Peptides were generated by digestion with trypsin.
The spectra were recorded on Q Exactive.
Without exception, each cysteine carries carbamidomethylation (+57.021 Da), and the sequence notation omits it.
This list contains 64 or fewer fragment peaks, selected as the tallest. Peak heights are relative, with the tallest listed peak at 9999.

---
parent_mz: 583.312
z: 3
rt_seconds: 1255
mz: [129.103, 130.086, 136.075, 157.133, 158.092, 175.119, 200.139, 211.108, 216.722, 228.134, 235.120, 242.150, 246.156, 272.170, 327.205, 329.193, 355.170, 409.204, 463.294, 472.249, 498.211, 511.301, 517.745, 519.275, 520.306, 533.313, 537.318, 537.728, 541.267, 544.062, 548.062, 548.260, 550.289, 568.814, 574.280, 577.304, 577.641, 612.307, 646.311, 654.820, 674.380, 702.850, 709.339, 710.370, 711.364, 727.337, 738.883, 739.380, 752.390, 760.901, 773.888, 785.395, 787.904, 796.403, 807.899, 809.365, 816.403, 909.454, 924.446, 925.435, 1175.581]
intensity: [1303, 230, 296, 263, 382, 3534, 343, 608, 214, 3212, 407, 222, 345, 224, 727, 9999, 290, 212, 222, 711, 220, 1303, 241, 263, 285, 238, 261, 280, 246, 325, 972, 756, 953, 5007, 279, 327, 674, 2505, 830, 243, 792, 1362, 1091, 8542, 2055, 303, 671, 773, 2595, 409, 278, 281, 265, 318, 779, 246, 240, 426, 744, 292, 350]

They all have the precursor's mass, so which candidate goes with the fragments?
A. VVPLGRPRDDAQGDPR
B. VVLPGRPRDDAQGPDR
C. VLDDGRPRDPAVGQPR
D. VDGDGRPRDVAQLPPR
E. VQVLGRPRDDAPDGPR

The answer is VQVLGRPRDDAPDGPR, option E. Looking at matched b and y ions, we get 3 for A, 1 for B, 3 for C, 3 for D and 16 for E.

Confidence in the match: high, 99%
Identified fragments:
- y1-NH3, 158.092
- y1, 175.119
- a2, 200.139
- b2-NH3, 211.108
- b2, 228.134
- y2, 272.170
- b3, 327.205
- y3, 329.193
- y7-H2O^2, 355.170
- b9^2, 511.301
- y5, 541.267
- y10^2, 548.260
- y15^3, 550.289
- b10^2, 568.814
- prec-H2O^3, 577.304
- prec-NH3^3, 577.641
- y6, 612.307
- y12-NH3^2, 646.311
- y12^2, 654.820
- y13-NH3^2, 702.850
- y7-H2O, 709.339
- b13^2, 710.370
- y13^2, 711.364
- y7, 727.337
- b14^2, 738.883
- b14^2 13C, 739.380
- y14-NH3^2, 752.390
- y14^2, 760.901
- y15-NH3^2, 816.403